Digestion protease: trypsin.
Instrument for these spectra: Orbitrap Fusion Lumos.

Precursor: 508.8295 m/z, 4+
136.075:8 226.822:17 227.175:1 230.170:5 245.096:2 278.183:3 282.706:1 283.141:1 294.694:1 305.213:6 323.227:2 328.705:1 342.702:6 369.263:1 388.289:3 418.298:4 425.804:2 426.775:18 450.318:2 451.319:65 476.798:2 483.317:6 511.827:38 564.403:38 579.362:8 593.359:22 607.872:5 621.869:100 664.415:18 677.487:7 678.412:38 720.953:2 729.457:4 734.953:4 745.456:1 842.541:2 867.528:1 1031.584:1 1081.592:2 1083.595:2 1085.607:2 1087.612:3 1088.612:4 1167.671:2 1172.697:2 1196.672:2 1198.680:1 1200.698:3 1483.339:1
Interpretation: (+304.21)-K(+304.21)DLGYGLLLK(+304.21) (99%)
Modified residues: a TMTpro tag on the N-terminus, a TMTpro tag on K1 and a TMTpro tag on K10
Elemental formula: C77[13C]21H165N15[15N]6O23
Calculated monoisotopic mass: 2031.2914 Da
Matched intensity: 75%
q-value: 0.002
Annotated peaks: b6^2+ at 621.869 | y1 at 451.319 | b4^2+ at 511.827 | y2 at 564.403 | b7^2+ at 678.412 | b5^2+ at 593.359 | b2^2+ at 426.775 | imm Y at 136.075 | y3 at 677.487 | b3^2+ at 483.317 | cleaved tag at 305.213 | b8^2+ at 734.953 | int. LL at 227.175 | b1^2+ at 369.263 | y2^2+ at 282.706